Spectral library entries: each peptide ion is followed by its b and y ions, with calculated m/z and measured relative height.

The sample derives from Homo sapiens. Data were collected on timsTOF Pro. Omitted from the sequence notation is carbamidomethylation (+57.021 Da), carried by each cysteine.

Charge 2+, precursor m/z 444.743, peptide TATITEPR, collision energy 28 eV
272.17	44% y2
401.21	25% y3
502.26	100% y4
615.35	69% y5
714.37	14% b7
716.39	34% y6
787.43	22% y7

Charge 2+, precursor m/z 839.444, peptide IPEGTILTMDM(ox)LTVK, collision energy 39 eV
211.14	76% b2
246.18	58% y2
498.26	100% b5
607.35	34% y5
611.34	55% b6
722.38	17% y6
724.42	30% b7
825.47	62% b8
853.42	48% y7
954.46	46% y8
1067.55	27% y9
1071.54	64% b10
1180.63	56% y10

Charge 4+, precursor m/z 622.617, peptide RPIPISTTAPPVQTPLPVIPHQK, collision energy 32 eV
254.16	55% b2
412.23	38% y3
509.28	100% y4
577.38	40% b5
622.37	49% y5
664.41	45% b6
721.44	28% y6
765.46	40% b7
775.96	95% y14++
818.49	17% y7
866.51	61% b8
937.55	26% b9
1028.63	38% y9
1129.67	38% y10

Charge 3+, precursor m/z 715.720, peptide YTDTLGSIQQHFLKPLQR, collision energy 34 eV
265.12	34% b2
380.15	40% b3
481.19	34% b4
513.31	41% y4
519.81	3% y8++
583.84	39% y9++
594.28	26% b5
641.41	12% y5
651.30	36% b6
747.93	52% y12++
754.49	16% y6
776.44	9% y13++
832.98	33% y14++
851.41	22% b8
883.51	34% y15++
901.56	40% y7
941.02	100% y16++
991.54	29% y17++
1038.62	37% y8
1166.68	4% y9
1294.74	10% y10

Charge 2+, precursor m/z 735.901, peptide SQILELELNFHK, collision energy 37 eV
658.37	100% y5
787.41	90% y6
900.49	36% y7
1029.54	62% y8
1142.62	29% y9
1255.70	72% y10

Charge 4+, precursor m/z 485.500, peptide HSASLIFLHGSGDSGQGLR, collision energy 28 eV
345.22	47% y3
383.17	29% b4
473.28	52% y4
496.25	58% b5
503.78	48% b9++
530.30	100% y5
609.34	35% b6
617.34	36% y6
722.37	56% y14++
756.40	33% b7
822.43	13% y16++
869.49	29% b8
876.42	43% y9

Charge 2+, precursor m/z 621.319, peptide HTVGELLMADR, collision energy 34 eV
239.11	45% b2
605.31	14% y5
637.33	34% b6
718.39	12% y6
750.41	40% b7
904.46	41% y8
1003.52	100% y9
1104.57	41% y10

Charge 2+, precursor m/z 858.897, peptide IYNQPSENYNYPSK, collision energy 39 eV
331.20	71% y3
391.20	100% b3
519.26	68% b4
608.30	91% y5
616.31	49% b5
703.34	57% b6
885.41	35% y7
946.43	46% b8
1014.45	69% y8
1101.48	48% y9
1198.54	86% y10
1223.53	58% b10
1326.60	57% y11

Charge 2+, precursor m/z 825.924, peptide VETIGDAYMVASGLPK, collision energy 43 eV
229.12	100% b2
244.17	62% y2
330.17	91% b3
414.27	81% y4
500.27	68% b5
501.30	67% y5
572.34	62% y6
615.30	19% b6
671.41	58% y7
686.34	7% b7
802.45	54% y8
965.51	57% y9
1036.55	90% y10
1151.58	89% y11
1208.60	56% y12
1321.68	23% y13
1422.73	24% y14

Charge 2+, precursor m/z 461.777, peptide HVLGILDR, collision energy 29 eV
237.13	24% b2
290.15	19% y2
403.23	23% y3
407.24	19% b4
573.34	48% y5
686.42	100% y6
748.44	12% b7
785.49	36% y7

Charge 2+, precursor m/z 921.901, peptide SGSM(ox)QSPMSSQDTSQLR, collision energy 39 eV
503.29	53% y4
507.19	78% b5
594.22	100% b6
719.37	47% y6
822.31	80% b8
847.43	66% y7
934.46	72% y8
1021.49	74% y9
1124.43	48% b11
1249.58	75% y11
1336.62	11% y12
1340.51	68% b13

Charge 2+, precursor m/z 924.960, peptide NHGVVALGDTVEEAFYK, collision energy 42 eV
408.20	100% b4
507.27	69% b5
528.28	100% y4
578.30	98% b6
657.32	62% y5
691.39	91% b7
885.44	74% y7
1158.53	17% y10
1192.60	68% b12
1342.65	21% y12